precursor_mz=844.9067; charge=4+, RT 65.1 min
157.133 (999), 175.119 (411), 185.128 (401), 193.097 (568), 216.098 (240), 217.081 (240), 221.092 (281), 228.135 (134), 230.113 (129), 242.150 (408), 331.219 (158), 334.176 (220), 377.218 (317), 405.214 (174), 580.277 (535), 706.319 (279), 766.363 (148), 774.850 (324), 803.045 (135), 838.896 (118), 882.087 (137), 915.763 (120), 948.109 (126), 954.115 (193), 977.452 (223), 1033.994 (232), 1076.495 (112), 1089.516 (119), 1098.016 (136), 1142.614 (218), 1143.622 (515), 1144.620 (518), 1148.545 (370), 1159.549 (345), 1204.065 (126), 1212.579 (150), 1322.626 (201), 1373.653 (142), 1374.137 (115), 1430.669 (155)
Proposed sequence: AIGYLNTGYQTQLNYKHHDGSYSTFGERR
Est. probability: 0.99
Modifications: none | Intensity explained: 78% | Backbone bonds with an ion: 17 of 28 | Source protein: Alpha-2-macroglobulin (A2M, F6RI47)
Annotation:
a2: 157.133
y1: 175.119
b2: 185.128
int GY-28: 193.097
int NT: 216.098
int GY: 221.092
int LN: 228.135
int QT: 230.113
b3: 242.150
y2: 331.219
int IGY: 334.176
a4: 377.218
b4: 405.214
y10^2: 580.277
y12^2: 706.319
y13^2: 774.850
y14^2: 838.896
y22^3: 882.087
y23^3: 915.763
b25^3: 954.115
y16^2: 977.452
y17^2: 1033.994
y18-17^2: 1089.516
y18^2: 1098.016
y19^2: 1148.545
y10: 1159.549
y20-17^2: 1204.065
y20^2: 1212.579
y22^2: 1322.626
b25^2: 1430.669

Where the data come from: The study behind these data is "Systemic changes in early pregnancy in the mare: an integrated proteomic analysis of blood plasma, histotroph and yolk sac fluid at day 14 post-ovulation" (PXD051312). The sample analysed here came from Equus caballus. Proteolysis: trypsin. The spectra were recorded with HCD fragmentation.